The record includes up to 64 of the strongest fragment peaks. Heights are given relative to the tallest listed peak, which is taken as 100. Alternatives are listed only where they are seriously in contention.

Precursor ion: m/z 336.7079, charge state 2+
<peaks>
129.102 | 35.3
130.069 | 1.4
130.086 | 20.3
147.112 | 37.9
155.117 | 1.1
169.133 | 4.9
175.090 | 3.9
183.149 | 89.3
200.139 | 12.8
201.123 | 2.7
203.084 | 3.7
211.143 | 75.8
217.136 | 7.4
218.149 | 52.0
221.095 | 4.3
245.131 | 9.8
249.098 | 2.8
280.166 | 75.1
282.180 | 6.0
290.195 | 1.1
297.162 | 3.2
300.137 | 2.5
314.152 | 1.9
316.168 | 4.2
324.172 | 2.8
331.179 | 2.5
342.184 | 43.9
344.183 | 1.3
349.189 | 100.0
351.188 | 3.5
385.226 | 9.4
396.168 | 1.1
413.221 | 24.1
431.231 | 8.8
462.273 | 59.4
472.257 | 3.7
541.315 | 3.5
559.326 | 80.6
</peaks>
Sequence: IPIMAK 0.99
PTMs: none; Chemical formula: C31H57N7O7S; Theoretical neutral mass: 671.4040 Da; Precursor error: -4.1 ppm
Interpreted peaks:
349.189 y3
183.149 a2
559.326 y5
211.143 b2
280.166 y5²⁺
462.273 y4
218.149 y2
342.184 int. PIM
147.112 y1
129.102 y1-H2O
413.221 int. PIMA
130.086 y1-NH3
200.139 y2-H2O
245.131 int. IM
217.136 int. IM-CO
316.168 int. IMA
175.090 int. MA-CO
203.084 int. MA
201.123 y2-NH3
331.179 y3-H2O

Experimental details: The sample analysed here came from Homo sapiens. For digestion, trypsin was used. Dissociation method: HCD.